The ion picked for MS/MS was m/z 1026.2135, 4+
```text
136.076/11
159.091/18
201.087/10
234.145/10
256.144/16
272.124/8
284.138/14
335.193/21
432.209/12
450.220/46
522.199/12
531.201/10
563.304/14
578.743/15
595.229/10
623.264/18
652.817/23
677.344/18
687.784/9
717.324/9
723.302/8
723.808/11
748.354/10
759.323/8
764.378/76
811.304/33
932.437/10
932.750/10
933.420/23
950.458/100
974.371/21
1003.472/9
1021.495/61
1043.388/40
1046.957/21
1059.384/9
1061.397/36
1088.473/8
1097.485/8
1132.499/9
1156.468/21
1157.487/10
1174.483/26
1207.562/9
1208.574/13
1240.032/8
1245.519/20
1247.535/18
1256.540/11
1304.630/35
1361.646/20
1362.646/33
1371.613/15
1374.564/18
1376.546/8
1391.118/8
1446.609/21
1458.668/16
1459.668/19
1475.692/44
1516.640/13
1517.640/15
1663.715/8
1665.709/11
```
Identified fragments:
mz,ion
234.15,y2+
335.19,y3+
450.22,y4+
563.30,y5+
677.34,y6+
764.38,y7+
950.46,y8+
1021.50,y9+
1304.63,y11+
652.82,y11++
1361.65,y12+
1475.69,y13+
1376.55,b12+
1256.54,b34+++
432.21,y4-H2O+
1458.67,y13-NH3+
201.09,int. AE
256.14,int. PW-CO
272.12,int. AEA
284.14,int. PW
136.08,Y immonium
159.09,W immonium
1362.65,y12+ 13C
1459.67,y13-NH3+ 13C
Assignment: [+27.9949]-HMNADTDYSIAEAAFNKGETAM[+15.9949]TINGPWAWSNIDTSK
Probability: 0.20
Runners-up: HMNADTDYSIAEAAFNK[+27.9949]GETAM[+15.9949]TINGPWAWSNIDTSK (confidence 0.15)

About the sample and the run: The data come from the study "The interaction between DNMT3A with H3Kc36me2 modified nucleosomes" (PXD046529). Organism of origin: Homo sapiens. Recorded for this sample: material: recombinant DNMT3A1 (1-427) in complex with H3Kc36me2 nucleosomes; treatment: EDC/sulfo-NHS cross-linking; extract: gel bands above DNMT3A1 1-427, tryptic digest. The peptides come from proteins digested with trypsin. Measured on Orbitrap Fusion Lumos.